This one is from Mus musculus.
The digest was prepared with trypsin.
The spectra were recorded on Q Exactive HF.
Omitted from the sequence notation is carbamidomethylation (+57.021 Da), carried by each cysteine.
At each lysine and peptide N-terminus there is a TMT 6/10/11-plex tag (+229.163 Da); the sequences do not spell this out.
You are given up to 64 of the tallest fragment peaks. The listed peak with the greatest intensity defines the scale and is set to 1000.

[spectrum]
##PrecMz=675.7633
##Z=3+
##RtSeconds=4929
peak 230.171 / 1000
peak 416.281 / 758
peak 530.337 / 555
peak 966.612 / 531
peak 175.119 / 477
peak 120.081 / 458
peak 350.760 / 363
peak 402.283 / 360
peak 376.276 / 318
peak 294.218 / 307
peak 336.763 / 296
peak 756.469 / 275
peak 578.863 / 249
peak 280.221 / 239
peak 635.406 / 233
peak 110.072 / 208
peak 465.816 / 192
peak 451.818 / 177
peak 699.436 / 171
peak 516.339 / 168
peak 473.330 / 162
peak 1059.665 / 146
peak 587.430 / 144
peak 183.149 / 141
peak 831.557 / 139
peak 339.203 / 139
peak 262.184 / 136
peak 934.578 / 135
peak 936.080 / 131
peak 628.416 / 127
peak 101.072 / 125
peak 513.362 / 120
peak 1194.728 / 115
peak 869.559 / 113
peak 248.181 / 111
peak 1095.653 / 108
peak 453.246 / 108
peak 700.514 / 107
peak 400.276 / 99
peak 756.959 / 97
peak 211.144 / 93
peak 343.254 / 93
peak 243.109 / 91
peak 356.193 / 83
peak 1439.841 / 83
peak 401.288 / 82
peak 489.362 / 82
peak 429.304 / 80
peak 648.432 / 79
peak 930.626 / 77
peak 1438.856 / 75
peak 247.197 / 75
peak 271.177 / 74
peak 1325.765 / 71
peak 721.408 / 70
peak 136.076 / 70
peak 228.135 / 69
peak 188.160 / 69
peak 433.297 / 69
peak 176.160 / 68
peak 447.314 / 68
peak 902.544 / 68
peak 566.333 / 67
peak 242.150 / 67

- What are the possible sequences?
  KLMVEPLQNILIR (99%)

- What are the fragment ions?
  175.119: y1, 401.288: y3, 628.416: y5, 756.469: y6, 869.559: y7, 966.612: y8, 1095.653: y9, 1194.728: y10, 1325.765: y11, 1438.856: y12, 587.430: b1, 294.218: b1++, 700.514: b2, 350.760: b2++, 831.557: b3, 416.281: b3++, 930.626: b4, 465.816: b4++, 1059.665: b5, 530.337: b5++, 578.863: b6++, 635.406: b7++, 699.436: b8++, 271.177: y2-NH3, 183.149: PL-CO internal, 211.144: PL internal, 228.135: NI internal, 242.150: LQ internal, 243.109: QN internal, 339.203: PLQ internal, 356.193: LQN internal, 453.246: PLQN internal, 566.333: PLQNI internal, 101.072: Q immonium, 230.171: whole tag

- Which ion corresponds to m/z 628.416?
  The peak at m/z 628.416 comes from y5, that is, the last 5 residues (NILIR), charge 1+.